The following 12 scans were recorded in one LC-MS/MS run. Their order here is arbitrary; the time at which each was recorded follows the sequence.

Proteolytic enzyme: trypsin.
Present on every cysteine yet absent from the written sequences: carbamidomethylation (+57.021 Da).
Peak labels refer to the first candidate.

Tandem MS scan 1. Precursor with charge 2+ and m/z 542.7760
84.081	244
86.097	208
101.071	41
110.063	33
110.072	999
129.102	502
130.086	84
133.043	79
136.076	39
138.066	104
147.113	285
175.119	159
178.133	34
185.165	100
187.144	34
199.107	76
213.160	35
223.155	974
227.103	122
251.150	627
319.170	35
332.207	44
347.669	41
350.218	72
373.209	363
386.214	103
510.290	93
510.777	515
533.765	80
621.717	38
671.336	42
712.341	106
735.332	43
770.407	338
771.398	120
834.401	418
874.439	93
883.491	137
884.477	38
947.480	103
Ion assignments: 110.072: Imm-H, 223.155: a2, 251.150: b2, 510.777: precursor-CH4SO++, 129.102: y1-H2O, 834.401: y7, 373.209: y3, 770.407: y7-CH4SO, 147.113: y1, 84.081: Imm-K-NH3, 86.097: Imm-L/I, 883.491: y8-CH4SO, 227.103: internal PE, 712.341: b6, 947.480: y8, 185.165: internal IV-CO, 874.439: b8-CH4SO, 130.086: y1-NH3, 533.765: precursor-H2O++, 199.107: internal PE-CO, 350.218: b3, 332.207: b3-H2O, 735.332: y6, 671.336: y6-CH4SO, 347.669: b6-H2O++, 213.160: internal IV
Peptide: HIVNTM(ox)PEK
Confidence: secure, 99%
Retention time: 14.8 min

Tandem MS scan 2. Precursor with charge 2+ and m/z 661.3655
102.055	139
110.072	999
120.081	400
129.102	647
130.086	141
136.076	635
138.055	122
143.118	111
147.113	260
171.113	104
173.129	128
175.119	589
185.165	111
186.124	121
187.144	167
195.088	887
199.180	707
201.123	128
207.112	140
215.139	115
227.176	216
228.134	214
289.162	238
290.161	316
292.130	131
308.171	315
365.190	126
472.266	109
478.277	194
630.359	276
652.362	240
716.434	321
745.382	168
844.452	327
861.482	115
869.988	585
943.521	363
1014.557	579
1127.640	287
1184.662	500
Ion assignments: 110.072: Imm-H, 195.088: b2, 175.119: y1, 1014.557: y9, 1184.662: y11, 290.161: b3-H2O, 308.171: b3, 1127.640: y10, 630.359: y5, 652.362: precursor-H2O++, 289.162: y2, 228.134: internal GIG, 745.382: y6, 102.055: Imm-E, 365.190: b4, 143.118: internal GI-CO, 171.113: internal GI
Peptide: HGIGVIDIVENR
Confidence: probable, 85%
Close rivals: HGIGIVDIVENR (outside chance, 10%)
The order of two neighbouring residues is in doubt.
Retention time: 77.4 min

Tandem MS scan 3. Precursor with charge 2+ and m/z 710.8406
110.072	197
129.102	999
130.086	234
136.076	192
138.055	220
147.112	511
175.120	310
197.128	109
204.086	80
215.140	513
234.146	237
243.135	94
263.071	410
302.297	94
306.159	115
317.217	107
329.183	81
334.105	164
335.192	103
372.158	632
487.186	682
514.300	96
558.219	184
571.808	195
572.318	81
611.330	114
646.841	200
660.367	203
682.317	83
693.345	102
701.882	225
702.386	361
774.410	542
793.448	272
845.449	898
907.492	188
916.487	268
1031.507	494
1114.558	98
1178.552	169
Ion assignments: 129.102: y1-H2O, 845.449: y9, 487.186: b4-H2O, 372.158: b3-H2O, 774.410: y8, 215.140: a2, 147.112: y1, 1031.507: y11, 263.071: internal M(ox)D, 916.487: y10, 130.086: y1-NH3, 660.367: y7, 558.219: b5-H2O, 1178.552: y12, 334.105: internal M(ox)DA, 317.217: y3, 243.135: b2
Peptide: EIM(ox)DAANNTGAAVK
Confidence: secure, 99%
Retention time: 28.9 min

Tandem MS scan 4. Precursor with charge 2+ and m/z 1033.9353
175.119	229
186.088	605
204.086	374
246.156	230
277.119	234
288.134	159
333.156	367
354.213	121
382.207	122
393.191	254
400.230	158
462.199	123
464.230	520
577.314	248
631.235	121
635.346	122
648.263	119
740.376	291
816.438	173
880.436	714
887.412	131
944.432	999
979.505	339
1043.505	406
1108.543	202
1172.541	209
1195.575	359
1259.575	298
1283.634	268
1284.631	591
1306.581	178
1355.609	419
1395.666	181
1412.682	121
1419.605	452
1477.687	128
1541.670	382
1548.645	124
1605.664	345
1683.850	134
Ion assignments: 944.432: y8, 880.436: y8-CH4SO, 186.088: b2, 464.230: y4, 1419.605: y12, 1355.609: y12-CH4SO, 1043.505: y9, 1541.670: y14-CH4SO, 333.156: b3, 1195.575: y11-CH4SO, 1605.664: y14, 979.505: y9-CH4SO, 1259.575: y11, 740.376: y6, 393.191: y3, 577.314: y5, 277.119: internal FE, 246.156: y2, 175.119: y1, 1172.541: y10, 1108.543: y10-CH4SO, 400.230: y4-CH4SO, 887.412: y7, 1548.645: y13, 462.199: b4, 631.235: b6-NH3, 648.263: b6
Peptide: ANFEGECSEVGM(ox)YLAM(ox)AR
Confidence: secure, 99%
Retention time: 92.1 min

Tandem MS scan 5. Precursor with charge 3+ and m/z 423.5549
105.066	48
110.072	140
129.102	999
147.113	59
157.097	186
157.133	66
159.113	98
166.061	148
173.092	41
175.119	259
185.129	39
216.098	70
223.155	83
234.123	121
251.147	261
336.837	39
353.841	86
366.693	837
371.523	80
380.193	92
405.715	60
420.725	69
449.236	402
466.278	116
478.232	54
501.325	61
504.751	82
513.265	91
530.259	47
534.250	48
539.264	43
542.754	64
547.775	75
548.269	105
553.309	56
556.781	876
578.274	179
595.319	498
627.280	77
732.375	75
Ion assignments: 129.102: a2, 556.781: y10++, 449.236: y8++, 175.119: y1, 157.097: b2, 110.072: Imm-H, 548.269: y10-NH3++, 513.265: y9++, 504.751: y9-NH3++, 371.523: y10+++, 547.775: b11++, 216.098: internal SQ, 420.725: y7++, 501.325: y4
Peptide: GVSQGHSDAVRR
Confidence: secure, 99%
Retention time: 4.3 min

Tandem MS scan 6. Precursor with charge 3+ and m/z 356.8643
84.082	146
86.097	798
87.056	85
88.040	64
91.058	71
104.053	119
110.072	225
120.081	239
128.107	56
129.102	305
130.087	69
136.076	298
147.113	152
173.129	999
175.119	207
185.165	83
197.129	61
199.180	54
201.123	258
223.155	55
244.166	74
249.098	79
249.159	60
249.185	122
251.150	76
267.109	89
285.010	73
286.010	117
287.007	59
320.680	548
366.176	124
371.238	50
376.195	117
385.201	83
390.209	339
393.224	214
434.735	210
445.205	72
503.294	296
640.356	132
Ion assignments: 173.129: a2, 86.097: Imm-L/I, 320.680: y6++, 390.209: y4, 503.294: y5, 201.123: b2, 110.072: Imm-H, 434.735: y8++, 175.119: y1, 640.356: y6, 366.176: internal VEH, 376.195: y7-H2O++, 267.109: internal EH, 385.201: y7++, 249.098: internal EH-H2O, 251.150: internal HL, 223.155: internal HL-CO
Peptide: SLVEHLGTGR
Confidence: secure, 99%
Retention time: 35.7 min

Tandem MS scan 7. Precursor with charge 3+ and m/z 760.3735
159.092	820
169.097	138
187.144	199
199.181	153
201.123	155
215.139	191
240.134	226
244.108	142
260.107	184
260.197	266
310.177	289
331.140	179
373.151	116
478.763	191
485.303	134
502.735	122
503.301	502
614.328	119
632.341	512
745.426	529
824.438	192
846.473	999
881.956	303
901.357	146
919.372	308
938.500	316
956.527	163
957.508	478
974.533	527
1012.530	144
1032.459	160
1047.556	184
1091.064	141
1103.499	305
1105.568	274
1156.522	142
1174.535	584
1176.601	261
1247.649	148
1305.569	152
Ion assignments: 846.473: y7, 159.092: Imm-W, 1174.535: b11, 745.426: y6, 974.533: y8, 632.341: y5, 503.301: y4, 957.508: y8-NH3, 919.372: b8, 1103.499: b10, 1105.568: y9, 260.197: y2, 1176.601: y10, 187.144: internal TI-CO, 478.763: y8-H2O++, 215.139: internal TI, 260.107: internal MQ, 331.140: b3, 956.527: y8-H2O, 1032.459: b9, 1305.569: b12, 1247.649: y11, 901.357: b8-H2O, 1156.522: b11-H2O, 244.108: internal GW, 614.328: y5-H2O, 373.151: internal EGW
Peptide: SGWDDEKTIAAMQTLEGWIK
Confidence: secure, 99%
Retention time: 110.6 min

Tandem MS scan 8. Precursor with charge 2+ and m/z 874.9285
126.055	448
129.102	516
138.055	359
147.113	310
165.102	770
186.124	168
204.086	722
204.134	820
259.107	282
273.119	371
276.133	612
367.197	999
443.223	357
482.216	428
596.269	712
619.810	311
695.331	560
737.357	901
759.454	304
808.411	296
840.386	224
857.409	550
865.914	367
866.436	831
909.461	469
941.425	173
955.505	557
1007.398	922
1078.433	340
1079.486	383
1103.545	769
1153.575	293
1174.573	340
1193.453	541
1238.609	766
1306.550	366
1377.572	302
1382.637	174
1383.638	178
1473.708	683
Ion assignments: 367.197: y3, 737.357: y15++, 204.134: y2, 1103.545: y10, 596.269: y5, 1473.708: y15, 276.133: b2, 695.331: y6, 129.102: y1-H2O, 909.461: y8, 482.216: y4, 865.914: precursor-H2O++, 1174.573: y11, 147.113: y1, 808.411: y7, 1153.575: b12, 259.107: b2-NH3, 840.386: b9, 1383.638: b14 M+1, 1382.637: b14, 941.425: b10, 186.124: y2-H2O
Peptide: FQGGANAGHTIVNDYGK
Confidence: probable, 90%
Retention time: 41.4 min

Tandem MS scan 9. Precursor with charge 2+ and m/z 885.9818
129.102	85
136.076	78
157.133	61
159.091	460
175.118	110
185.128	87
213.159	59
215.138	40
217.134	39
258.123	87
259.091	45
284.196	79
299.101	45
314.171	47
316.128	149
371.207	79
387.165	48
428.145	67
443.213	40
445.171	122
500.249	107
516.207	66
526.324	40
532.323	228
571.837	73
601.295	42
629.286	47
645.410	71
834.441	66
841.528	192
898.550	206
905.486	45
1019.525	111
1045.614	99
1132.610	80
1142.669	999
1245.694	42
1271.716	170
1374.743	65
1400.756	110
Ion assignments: 1142.669: y10, 159.091: Imm-W, 532.323: y4, 898.550: y8, 841.528: y7, 1271.716: y11, 316.128: internal WE, 445.171: internal WEE, 175.118: y1, 1400.756: y12, 500.249: b4, 1045.614: y9, 185.128: b2, 258.123: internal AW, 371.207: b3, 571.837: y10++, 645.410: y5, 516.207: internal AWEE, 157.133: a2, 213.159: internal VL, 387.165: internal AWE, 629.286: b5, 259.091: internal EE, 601.295: a5
Peptide: LAWEEPFGPVLPFIR
Confidence: secure, 99%
Retention time: 115.6 min

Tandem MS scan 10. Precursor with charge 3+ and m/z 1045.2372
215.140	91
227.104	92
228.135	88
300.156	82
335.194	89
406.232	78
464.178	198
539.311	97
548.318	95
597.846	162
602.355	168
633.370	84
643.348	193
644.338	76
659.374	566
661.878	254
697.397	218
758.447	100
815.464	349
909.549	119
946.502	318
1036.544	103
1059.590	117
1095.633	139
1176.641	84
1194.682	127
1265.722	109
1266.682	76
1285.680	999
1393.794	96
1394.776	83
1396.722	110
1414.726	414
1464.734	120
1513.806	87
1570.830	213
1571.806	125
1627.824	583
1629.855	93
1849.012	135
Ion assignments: 1285.680: y13, 1627.824: y17, 659.374: y7, 1414.726: y14, 815.464: y9, 946.502: y10, 661.878: b13++, 697.397: b14++, 1570.830: y16, 643.348: y13++, 602.355: y6, 597.846: b11++, 1095.633: b10, 1849.012: b19, 1194.682: b11, 909.549: b9, 1059.590: y11, 1396.722: y14-H2O, 1265.722: b12, 758.447: y8, 539.311: b10-H2O++, 1393.794: b14, 548.318: b10++, 227.104: internal EP, 215.140: a2, 335.194: y3, 228.135: internal VAG, 1513.806: y15, 633.370: b12++, 300.156: b3, 406.232: y4, 1266.682: b26++
Peptide: ELGVKPLATWVAGALGGVEPEIMGVGPVASTK
Confidence: secure, 99%
Retention time: 114.3 min

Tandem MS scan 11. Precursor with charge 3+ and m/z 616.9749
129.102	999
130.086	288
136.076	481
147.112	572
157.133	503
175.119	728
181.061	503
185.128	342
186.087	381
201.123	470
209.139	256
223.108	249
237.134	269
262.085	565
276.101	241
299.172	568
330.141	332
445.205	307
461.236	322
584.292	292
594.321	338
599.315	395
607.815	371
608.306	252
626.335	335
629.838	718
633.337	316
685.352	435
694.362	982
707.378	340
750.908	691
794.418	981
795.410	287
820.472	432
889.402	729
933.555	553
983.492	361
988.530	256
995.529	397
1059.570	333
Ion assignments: 694.362: y12++, 794.418: y14++, 175.119: y1, 629.838: y11++, 750.908: y13++, 262.085: b2, 685.352: y12-H2O++, 594.321: y10++, 1059.570: y9, 988.530: y8
Peptide: NM(ox)SIEAQADEVDKVKR
Confidence: secure, 99%
Retention time: 36.7 min

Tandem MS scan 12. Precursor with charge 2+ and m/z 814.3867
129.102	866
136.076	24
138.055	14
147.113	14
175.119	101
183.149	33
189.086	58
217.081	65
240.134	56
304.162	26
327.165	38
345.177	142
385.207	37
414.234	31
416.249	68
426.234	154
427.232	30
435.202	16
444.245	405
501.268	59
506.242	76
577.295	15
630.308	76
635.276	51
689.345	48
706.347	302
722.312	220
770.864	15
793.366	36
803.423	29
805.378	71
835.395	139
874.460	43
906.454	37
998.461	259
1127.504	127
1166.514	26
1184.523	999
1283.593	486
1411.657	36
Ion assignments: 1184.523: y10, 1283.593: y11, 444.245: b4, 706.347: y12++, 998.461: y8, 722.312: y6, 426.234: b4-H2O, 345.177: b3, 835.395: y7, 1127.504: y9, 175.119: y1, 506.242: y4, 630.308: b6, 805.378: precursor-H2O++, 416.249: a4, 217.081: b2, 501.268: b5, 189.086: a2, 635.276: y5, 327.165: b3-H2O, 906.454: b8, 793.366: b7, 414.234: internal EKVG, 304.162: y2, 1166.514: y10-H2O, 136.076: Imm-Y, 435.202: y3, 770.864: y13++
Peptide: SEKVGEYISEAMER
Confidence: secure, 99%
Retention time: 68.2 min